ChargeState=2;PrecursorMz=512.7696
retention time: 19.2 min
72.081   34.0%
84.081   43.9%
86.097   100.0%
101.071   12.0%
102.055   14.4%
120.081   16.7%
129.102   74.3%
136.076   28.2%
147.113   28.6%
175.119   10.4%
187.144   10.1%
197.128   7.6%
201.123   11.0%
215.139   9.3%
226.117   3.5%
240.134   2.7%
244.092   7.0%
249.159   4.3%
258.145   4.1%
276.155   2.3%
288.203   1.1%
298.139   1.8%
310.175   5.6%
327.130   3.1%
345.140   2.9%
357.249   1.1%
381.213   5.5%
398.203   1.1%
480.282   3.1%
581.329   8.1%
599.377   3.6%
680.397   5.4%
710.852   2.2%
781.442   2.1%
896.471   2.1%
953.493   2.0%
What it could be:
1) AGDTVTVAYK, 0.99
Modified residues: none
Elemental formula: C45H73N11O16
Monoisotopic mass: 1023.5237 Da
Explained intensity: 56%
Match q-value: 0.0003
Measured neutral mass: 1023.525 Da
Matched peaks:
- y1-18, 129.102
- K-17 immonium, 84.081
- V immonium, 72.081
- y1, 147.113
- Y immonium, 136.076
- a2, 101.071
- y5, 581.329
- b3, 244.092
- y2, 310.175
- y3, 381.213
- y6, 680.397
- y4, 480.282
- b4-18, 327.130
- b4, 345.140
- y8, 896.471
- y7, 781.442
- y9, 953.493

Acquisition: The sample was digested using trypsin. Acquired on Q Exactive HF.